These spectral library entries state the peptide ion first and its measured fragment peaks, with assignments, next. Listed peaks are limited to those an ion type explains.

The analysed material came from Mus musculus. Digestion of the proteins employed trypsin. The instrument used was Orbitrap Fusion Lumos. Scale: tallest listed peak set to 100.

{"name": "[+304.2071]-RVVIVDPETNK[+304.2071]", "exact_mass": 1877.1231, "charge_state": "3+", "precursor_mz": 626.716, "mz": [305.214, 386.772, 436.307, 446.757, 451.320, 565.363, 642.426, 666.411, 744.542, 772.537, 892.506, 969.607, 986.631, 1184.733, 1212.728], "intensity": [11, 4, 4, 4, 12, 11, 7, 14, 7, 4, 30, 4, 100, 5, 9], "assignment": ["cleaved tag", "b_4²⁺", "b_5²⁺", "y_5²⁺", "y_1", "y_2", "b_3-NH3", "y_3", "a_4", "b_4", "y_5", "b_6-NH3", "b_6", "a_8", "b_8"]}
Confidence in the match: 0.99